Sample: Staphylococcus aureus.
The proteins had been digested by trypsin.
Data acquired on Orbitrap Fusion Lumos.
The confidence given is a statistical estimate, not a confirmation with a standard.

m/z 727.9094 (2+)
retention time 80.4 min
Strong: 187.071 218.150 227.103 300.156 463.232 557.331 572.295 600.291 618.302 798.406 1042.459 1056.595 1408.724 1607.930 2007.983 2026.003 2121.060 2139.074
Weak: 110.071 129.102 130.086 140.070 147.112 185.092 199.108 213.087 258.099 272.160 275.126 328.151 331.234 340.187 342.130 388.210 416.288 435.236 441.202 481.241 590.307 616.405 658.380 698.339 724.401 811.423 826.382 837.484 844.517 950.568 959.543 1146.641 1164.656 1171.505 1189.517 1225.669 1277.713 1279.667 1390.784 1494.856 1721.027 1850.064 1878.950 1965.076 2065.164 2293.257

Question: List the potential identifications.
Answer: GELVPDEVTVGIVK
Confidence: 99%

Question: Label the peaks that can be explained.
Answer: {"129.102": "y1-18", "130.086": "y1-17", "147.112": "y1", "187.071": "b2", "272.160": "a3", "300.156": "b3", "342.130": "int. PDE", "416.288": "y4", "616.405": "y6", "844.517": "y8", "959.543": "y9", "1056.595": "y10"}
Probably co-isolated: ETIHHPETDEIIIRPDELITPEIAK (4+), giving y2 218.150, y3 331.234, b4 481.241, y5 557.331, b5 618.302, y6 658.380, b10 1189.517, y11 1225.669, y13 1494.856, y14 1607.930, y15 1721.027, y16 1850.064, b17 2026.003, b18 2139.074